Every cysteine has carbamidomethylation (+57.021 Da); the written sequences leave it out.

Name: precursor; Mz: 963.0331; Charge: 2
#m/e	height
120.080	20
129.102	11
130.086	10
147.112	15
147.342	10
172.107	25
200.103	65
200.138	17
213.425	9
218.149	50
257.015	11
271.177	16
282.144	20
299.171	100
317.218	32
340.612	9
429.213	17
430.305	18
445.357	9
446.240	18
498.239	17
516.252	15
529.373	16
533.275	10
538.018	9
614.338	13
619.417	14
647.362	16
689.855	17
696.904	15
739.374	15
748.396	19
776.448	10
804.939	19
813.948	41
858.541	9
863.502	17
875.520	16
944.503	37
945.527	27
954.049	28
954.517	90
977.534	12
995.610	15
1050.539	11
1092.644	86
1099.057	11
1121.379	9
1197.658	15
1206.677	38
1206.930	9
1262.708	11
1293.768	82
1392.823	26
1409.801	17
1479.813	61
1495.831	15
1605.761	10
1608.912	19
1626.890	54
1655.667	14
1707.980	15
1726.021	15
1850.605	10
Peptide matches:
#1 QAVFSVSNPHSEIVLVAK - fairly confident
Mods: none | Formula: C87H141N23O26 | Calculated mass: 1924.0418 Da | Error: +5.1 ppm | Bond coverage: 13 of 17 | Source protein: Dedicator of cytokinesis protein 10 (DOCK10, Q96BY6) | Precursor neutral mass: 1924.052 Da | Order not fixed by the main ion series: Q1-A2, P9-H10, S11-I13
Fragment annotation: {"imm. F": 120.080, "y_1-H2O": 129.102, "y_1-NH3": 130.086, "y_1": 147.112, "a_2": 172.107, "b_2": 200.103, "y_2-H2O": 200.138, "y_2": 218.149, "a_3": 271.177, "b_3-NH3": 282.144, "b_3": 299.171, "y_3": 317.218, "b_4-NH3": 429.213, "y_4": 430.305, "b_4": 446.240, "b_5-NH3": 516.252, "y_5": 529.373, "b_5": 533.275, "b_6-H2O": 614.338, "y_12 2+": 647.362, "y_13 2+": 696.904, "b_14-H2O 2+": 739.374, "y_15-H2O 2+": 804.939, "y_15 2+": 813.948, "y_8": 858.541, "precursor-NH3 2+": 954.517, "y_10": 1092.644, "y_11": 1206.677, "y_14": 1479.813, "y_15": 1626.890}

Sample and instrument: The sample originates from Homo sapiens. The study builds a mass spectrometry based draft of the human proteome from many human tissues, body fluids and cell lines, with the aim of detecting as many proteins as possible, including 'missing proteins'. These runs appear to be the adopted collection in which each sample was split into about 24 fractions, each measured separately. enzyme=trypsin. How were the ions fragmented? By HCD.